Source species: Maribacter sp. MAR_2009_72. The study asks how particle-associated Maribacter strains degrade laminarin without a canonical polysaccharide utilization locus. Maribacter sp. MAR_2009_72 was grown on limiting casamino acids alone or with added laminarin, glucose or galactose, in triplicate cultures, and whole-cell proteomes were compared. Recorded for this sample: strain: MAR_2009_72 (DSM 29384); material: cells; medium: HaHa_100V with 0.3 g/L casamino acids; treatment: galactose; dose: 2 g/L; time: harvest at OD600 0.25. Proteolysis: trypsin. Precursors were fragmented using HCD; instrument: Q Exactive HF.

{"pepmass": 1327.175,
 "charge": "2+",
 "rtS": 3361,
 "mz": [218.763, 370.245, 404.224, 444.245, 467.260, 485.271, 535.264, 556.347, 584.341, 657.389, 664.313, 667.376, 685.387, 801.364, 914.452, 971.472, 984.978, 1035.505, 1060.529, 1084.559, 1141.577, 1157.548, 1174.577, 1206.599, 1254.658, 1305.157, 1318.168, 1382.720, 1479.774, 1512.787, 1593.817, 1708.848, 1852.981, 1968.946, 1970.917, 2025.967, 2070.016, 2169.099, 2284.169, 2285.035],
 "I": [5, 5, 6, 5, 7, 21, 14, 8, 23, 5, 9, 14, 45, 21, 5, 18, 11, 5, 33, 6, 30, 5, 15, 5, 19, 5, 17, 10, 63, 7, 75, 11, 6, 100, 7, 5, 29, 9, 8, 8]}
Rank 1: AGLKDVTPYDNPGALGLGIHEMGTAR [very high, 99%]
PTMs: none; Elemental formula: C115H185N33O37S; Calculated mass: 2652.3330 Da; Matched intensity: 95%; Precursor neutral mass: 2652.335 Da
Identified fragments: [(404.22, "y4"), (535.26, "y5"), (664.31, "y6"), (801.36, "y7"), (914.45, "y8"), (971.47, "y9"), (1084.56, "y10"), (1141.58, "y11"), (1254.66, "y12"), (1382.72, "y14"), (1479.77, "y15"), (1593.82, "y16"), (1708.85, "y17"), (1968.95, "y19"), (984.98, "y19++"), (2070.02, "y20"), (1035.51, "y20++"), (2169.10, "y21"), (1206.60, "y23++"), (370.25, "b4"), (485.27, "b5"), (584.34, "b6"), (685.39, "b7"), (1060.53, "b10"), (1174.58, "b11"), (1512.79, "b15"), (1852.98, "b19"), (467.26, "b5-H2O"), (667.38, "b7-H2O"), (1157.55, "b11-NH3"), (556.35, "a6"), (657.39, "a7"), (1318.17, "parent-H2O++"), (444.25, "int. KDVT")]